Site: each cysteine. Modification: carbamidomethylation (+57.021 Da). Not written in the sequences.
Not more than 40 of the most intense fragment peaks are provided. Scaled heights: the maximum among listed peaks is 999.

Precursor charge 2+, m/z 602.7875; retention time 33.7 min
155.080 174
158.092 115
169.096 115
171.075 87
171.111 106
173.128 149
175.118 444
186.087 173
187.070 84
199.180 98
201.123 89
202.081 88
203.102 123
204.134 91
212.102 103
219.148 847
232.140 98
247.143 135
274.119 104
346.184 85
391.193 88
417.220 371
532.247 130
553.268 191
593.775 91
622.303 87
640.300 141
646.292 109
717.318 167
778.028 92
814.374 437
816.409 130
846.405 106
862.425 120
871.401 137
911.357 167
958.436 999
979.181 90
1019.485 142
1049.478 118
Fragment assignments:
m/z 155.080: int. GP
m/z 158.092: y1-NH3
m/z 169.096: int. PA
m/z 175.118: y1
m/z 186.087: int. AN
m/z 187.070: int. DA
m/z 219.148: a2
m/z 232.140: y2
m/z 247.143: b2
m/z 346.184: y3
m/z 391.193: b4
m/z 417.220: y4
m/z 532.247: y5
m/z 593.775: parent-H2O++
m/z 646.292: y6
m/z 717.318: y7
m/z 814.374: y8
m/z 871.401: y9
m/z 958.436: y10
Putative IDs:
- VFSGPANDANGR	near certain
Mods: none
Formula: C50H77N17O18
Mass error: -2.3 ppm
Intensity explained: 66%
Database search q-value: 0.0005
Neutral mass: 1203.560 Da

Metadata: Enzyme: trypsin. For these measurements the instrument was Q Exactive and fragmentation was done by HCD.